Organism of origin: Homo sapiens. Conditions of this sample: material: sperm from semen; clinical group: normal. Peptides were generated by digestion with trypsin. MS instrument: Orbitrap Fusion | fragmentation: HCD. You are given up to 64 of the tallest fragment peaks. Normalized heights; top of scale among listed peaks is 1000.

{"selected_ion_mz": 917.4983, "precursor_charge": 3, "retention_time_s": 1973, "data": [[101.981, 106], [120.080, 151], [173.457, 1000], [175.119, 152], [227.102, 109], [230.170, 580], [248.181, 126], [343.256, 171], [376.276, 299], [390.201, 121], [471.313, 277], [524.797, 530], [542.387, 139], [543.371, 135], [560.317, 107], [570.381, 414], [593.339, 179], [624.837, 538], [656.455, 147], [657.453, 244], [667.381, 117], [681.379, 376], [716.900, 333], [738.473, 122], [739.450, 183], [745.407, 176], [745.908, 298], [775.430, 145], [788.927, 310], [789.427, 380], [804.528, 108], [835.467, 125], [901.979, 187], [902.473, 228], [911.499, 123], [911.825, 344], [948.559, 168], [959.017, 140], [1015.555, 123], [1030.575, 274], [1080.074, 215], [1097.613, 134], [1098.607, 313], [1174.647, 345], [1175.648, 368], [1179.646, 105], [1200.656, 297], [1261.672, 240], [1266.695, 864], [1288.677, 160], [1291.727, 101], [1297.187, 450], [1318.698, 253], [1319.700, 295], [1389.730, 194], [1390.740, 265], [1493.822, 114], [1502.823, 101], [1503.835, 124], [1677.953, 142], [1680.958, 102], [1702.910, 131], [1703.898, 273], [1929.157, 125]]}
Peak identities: 120.080 -> imm F; 175.119 -> y1; 230.170 -> intact tag; 390.201 -> b1; 524.797 -> b5 2+; 560.317 -> b6 2+; 593.339 -> y5; 624.837 -> b7 2+; 681.379 -> b8 2+; 716.900 -> b9 2+; 745.407 -> b10 2+; 745.908 -> b10 2+ isotope; 788.927 -> b11 2+; 789.427 -> b11 2+ isotope; 835.467 -> y7; 901.979 -> b13 2+; 902.473 -> b13 2+ isotope; 911.499 -> precursor-H2O 3+; 911.825 -> precursor-NH3 3+; 948.559 -> y8; 1030.575 -> b5-H2O; 1174.647 -> y10; 1175.648 -> y10 isotope; 1200.656 -> b18-H2O 2+; 1261.672 -> y11; 1288.677 -> b20 2+; 1318.698 -> y12; 1319.700 -> y12 isotope; 1389.730 -> y13; 1390.740 -> y13 isotope; 1502.823 -> y14; 1503.835 -> y14 isotope; 1702.910 -> y16
ID: (+229.16)-C(+57.02)VSK(+229.16)DAELAGSPELLEFLGTR (99%)
Molecular formula: C115[13C]8H202N28[15N]2O38S; Calculated monoisotopic mass: 2749.4726 Da; Share of listed intensity explained: 55%; Cleavages seen: 12 of 20; Taxon: Homo sapiens; Neutral mass: 2749.473 Da; Order not shown by the fragments: V2-D5, P12-E13, L15-E16, F17-T20